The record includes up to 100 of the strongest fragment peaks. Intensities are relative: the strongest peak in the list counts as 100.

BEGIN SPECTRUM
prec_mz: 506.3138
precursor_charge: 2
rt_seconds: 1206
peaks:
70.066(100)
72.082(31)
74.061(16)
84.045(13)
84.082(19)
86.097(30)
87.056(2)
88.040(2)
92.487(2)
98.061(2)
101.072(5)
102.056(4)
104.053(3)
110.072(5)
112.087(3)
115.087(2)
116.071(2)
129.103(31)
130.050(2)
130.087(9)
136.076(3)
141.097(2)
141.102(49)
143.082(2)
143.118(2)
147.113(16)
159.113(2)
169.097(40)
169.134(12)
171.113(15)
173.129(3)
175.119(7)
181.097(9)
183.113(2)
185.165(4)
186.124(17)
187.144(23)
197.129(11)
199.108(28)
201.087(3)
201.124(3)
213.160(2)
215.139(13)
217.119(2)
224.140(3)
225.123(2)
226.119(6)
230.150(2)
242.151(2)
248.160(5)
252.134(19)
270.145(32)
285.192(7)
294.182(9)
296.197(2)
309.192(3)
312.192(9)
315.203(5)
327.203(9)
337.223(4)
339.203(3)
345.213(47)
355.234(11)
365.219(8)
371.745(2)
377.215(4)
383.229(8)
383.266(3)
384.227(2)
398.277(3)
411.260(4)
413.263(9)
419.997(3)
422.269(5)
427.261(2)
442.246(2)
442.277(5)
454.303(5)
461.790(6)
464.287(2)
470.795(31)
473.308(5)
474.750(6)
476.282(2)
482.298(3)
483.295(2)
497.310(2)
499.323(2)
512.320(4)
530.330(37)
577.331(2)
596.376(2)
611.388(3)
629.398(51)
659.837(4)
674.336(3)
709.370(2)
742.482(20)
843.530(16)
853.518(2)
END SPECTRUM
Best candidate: APTIVGKPTK
Chance of being right: 0.99
Mods: none | Chemical formula: C46H82N12O13 | Theoretical neutral mass: 1010.6124 Da | Organism: Sparus aurata | Order not fixed by the main ion series: none
Peak annotations:
m/z 147.113: y1
m/z 248.160: y2
m/z 345.213: y3
m/z 473.308: y4
m/z 530.330: y5
m/z 629.398: y6
m/z 315.203: y6^2+
m/z 742.482: y7
m/z 371.745: y7^2+
m/z 843.530: y8
m/z 422.269: y8^2+
m/z 470.795: y9^2+
m/z 169.097: b2
m/z 270.145: b3
m/z 383.229: b4
m/z 482.298: b5
m/z 129.103: y1-H2O
m/z 130.087: y1-NH3
m/z 230.150: y2-H2O
m/z 327.203: y3-H2O
m/z 512.320: y5-H2O
m/z 611.388: y6-H2O
m/z 413.263: y8-H2O^2+
m/z 461.790: y9-H2O^2+
m/z 252.134: b3-H2O
m/z 365.219: b4-H2O
m/z 464.287: b5-H2O
m/z 141.102: a2
m/z 242.151: a3
m/z 355.234: a4
m/z 454.303: a5
m/z 497.310: precursor-H2O^2+
m/z 171.113: internal PT-CO
m/z 181.097: internal PT-H2O
m/z 185.165: internal IV-CO
m/z 186.124: internal GK
m/z 187.144: internal TI-CO
m/z 197.129: internal TI-H2O
m/z 199.108: internal PT
m/z 213.160: internal IV
m/z 215.139: internal TI
m/z 285.192: internal VGK
m/z 294.182: internal PTI-H2O
m/z 312.192: internal PTI
m/z 384.227: internal GKPT
m/z 398.277: internal IVGK
m/z 411.260: internal PTIV
m/z 596.376: internal PTIVGK
m/z 70.066: immonium P
m/z 72.082: immonium V
m/z 74.061: immonium T
m/z 84.082: immonium K-NH3
m/z 86.097: immonium L/I

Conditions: Material from Sparus aurata was analysed. Conditions of this sample: material: liver; trial: hypoxia; time: 48 h. The protease here was trypsin. The data come from Q Exactive.